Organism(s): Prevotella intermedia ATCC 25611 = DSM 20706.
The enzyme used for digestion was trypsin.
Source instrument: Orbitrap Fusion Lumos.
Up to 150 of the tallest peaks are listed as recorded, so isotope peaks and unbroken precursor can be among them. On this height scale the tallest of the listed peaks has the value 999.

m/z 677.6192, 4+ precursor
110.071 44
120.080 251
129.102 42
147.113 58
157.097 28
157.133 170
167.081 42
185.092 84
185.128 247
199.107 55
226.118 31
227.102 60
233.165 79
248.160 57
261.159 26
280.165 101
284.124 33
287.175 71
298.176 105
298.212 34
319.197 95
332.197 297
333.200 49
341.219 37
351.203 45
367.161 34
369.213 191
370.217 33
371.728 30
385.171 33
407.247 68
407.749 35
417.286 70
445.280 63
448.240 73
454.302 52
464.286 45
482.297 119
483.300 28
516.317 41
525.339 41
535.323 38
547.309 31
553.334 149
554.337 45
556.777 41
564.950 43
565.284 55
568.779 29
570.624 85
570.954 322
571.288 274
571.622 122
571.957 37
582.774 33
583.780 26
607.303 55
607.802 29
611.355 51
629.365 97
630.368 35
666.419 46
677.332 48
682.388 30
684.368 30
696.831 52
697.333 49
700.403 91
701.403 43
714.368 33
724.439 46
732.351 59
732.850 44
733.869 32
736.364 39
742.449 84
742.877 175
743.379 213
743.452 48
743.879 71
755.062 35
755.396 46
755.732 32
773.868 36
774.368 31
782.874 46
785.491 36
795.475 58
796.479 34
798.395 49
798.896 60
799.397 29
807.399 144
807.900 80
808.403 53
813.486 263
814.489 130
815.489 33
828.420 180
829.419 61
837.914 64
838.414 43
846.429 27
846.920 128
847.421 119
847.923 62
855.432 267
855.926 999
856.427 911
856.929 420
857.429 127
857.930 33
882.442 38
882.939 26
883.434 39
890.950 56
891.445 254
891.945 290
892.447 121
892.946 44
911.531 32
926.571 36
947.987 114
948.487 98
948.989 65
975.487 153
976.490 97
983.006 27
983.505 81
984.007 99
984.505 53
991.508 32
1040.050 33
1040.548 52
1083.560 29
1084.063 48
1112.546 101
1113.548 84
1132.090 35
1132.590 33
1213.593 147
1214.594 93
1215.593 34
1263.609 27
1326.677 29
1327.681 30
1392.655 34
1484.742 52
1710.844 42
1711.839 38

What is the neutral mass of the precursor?
Take the m/z, subtract 1.00728, multiply what remains by 4, and you get 2706.448 Da.

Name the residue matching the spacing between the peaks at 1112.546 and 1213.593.
Here the gap is 101.047, a match for threonine (T) with its residue mass of 101.048.

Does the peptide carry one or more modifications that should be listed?
Yes, list deamidation on Q12.

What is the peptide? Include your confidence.
  LAFLPSLALAPQ(+0.98)GTITHFGSHVEATK [99%]

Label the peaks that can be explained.
147.113 [y1], 248.160 [y2], 319.197 [y3], 448.240 [y4], 547.309 [y5], 684.368 [y6], 828.420 [y8], 975.487 [y9], 1112.546 [y10], 556.777 [y10^2], 1213.593 [y11], 607.303 [y11^2], 1326.677 [y12], 714.368 [y13^2], 1484.742 [y14], 742.877 [y14^2], 807.399 [y15^2], 1710.844 [y16], 855.926 [y16^2], 570.954 [y16^3], 891.445 [y17^2], 947.987 [y18^2], 983.505 [y19^2], 1040.050 [y20^2], 1083.560 [y21^2], 1132.090 [y22^2], 755.062 [y22^3], 185.128 [b2], 332.197 [b3], 445.280 [b4], 629.365 [b6], 742.449 [b7], 813.486 [b8], 926.571 [b9], 129.102 [y1-H2O], 733.869 [y14-H2O^2], 798.395 [y15-H2O^2], 846.920 [y16-H2O^2], 882.442 [y17-H2O^2], 611.355 [b6-H2O], 724.439 [b7-H2O], 795.475 [b8-H2O], 157.133 [a2], 417.286 [a4], 785.491 [a8], 157.097 [int PS-CO], 167.081 [int PS-H2O], 185.092 [int PS], 199.107 [int PQ(+0.98)-CO], 227.102 [int PQ(+0.98)], 233.165 [int FL-CO], 261.159 [int FL], 280.165 [int LPS-H2O], 284.124 [int PQ(+0.98)G], 298.176 [int LPS], 298.212 [int LAL], 369.213 [int PSLA], 385.171 [int PQ(+0.98)GT], 482.297 [int PSLAL], 553.334 [int PSLALA], 110.071 [immonium H], 120.080 [immonium F], 333.200 [b3+i], 370.217 [int PSLA+i], 483.300 [int PSLAL+i], 554.337 [int PSLALA+i], 571.288 [y16^3+i], 571.622 [y16^3+2i], 571.957 [y16^3+3i], 607.802 [y11^2+i], 630.368 [b6+i], 743.379 [y14^2+i], 743.452 [b7+i], 743.879 [y14^2+2i], 755.396 [y22^3+i], 755.732 [y22^3+2i], 796.479 [b8-H2O+i], 798.896 [y15-H2O^2+i], 799.397 [y15-H2O^2+2i], 807.900 [y15^2+i], 808.403 [y15^2+2i], 814.489 [b8+i], 815.489 [b8+2i], 829.419 [y8+i], 847.421 [y16-H2O^2+i], 847.923 [y16-H2O^2+2i], 856.427 [y16^2+i], 856.929 [y16^2+2i], 857.429 [y16^2+3i], 882.939 [y17-H2O^2+i], 883.434 [y17-H2O^2+2i], 891.945 [y17^2+i], 892.447 [y17^2+2i], 892.946 [y17^2+3i], 948.487 [y18^2+i], 948.989 [y18^2+2i], 976.490 [y9+i], 984.007 [y19^2+i], 984.505 [y19^2+2i], 1040.548 [y20^2+i], 1084.063 [y21^2+i], 1113.548 [y10+i], 1132.590 [y22^2+i], 1214.594 [y11+i], 1215.593 [y11+2i], 1327.681 [y12+i], 1711.839 [y16+i]

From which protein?
Efflux transporter outer membrane subunit (D2S45_00540, A0A3R8G7R4), residues 100 to 125; the same sequence is also encoded elsewhere (other genes: 12).